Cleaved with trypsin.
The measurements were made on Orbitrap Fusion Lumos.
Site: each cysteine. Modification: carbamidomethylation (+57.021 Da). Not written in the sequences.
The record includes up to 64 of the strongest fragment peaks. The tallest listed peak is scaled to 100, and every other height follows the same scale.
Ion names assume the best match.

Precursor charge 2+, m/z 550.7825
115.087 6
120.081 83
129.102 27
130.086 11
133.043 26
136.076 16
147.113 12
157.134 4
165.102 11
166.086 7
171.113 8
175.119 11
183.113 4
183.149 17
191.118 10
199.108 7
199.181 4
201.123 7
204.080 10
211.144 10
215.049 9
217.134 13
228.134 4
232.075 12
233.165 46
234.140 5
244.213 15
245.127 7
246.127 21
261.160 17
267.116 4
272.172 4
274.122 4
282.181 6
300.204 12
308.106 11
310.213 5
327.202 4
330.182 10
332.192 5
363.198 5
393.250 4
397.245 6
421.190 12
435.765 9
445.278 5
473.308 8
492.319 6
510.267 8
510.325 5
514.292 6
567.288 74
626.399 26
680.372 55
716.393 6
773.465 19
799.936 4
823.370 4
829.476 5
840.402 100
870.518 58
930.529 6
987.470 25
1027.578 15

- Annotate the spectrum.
  y1 = 175.119, y3 = 363.198, y4 = 510.267, y5 = 567.288, y6 = 680.372, y7 = 840.402, y8 = 987.470, b2 = 261.160, b3 = 421.190, y2-NH3 = 245.127, y7-NH3 = 823.370, a2 = 233.165, internal-IG = 171.113, internal-CI-CO = 246.127, internal-CI = 274.122, internal-FC = 308.106, Imm-F = 120.081, Imm-C(cam) = 133.043

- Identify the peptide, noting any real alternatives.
  IFCIGFTSR
ID confidence: 99%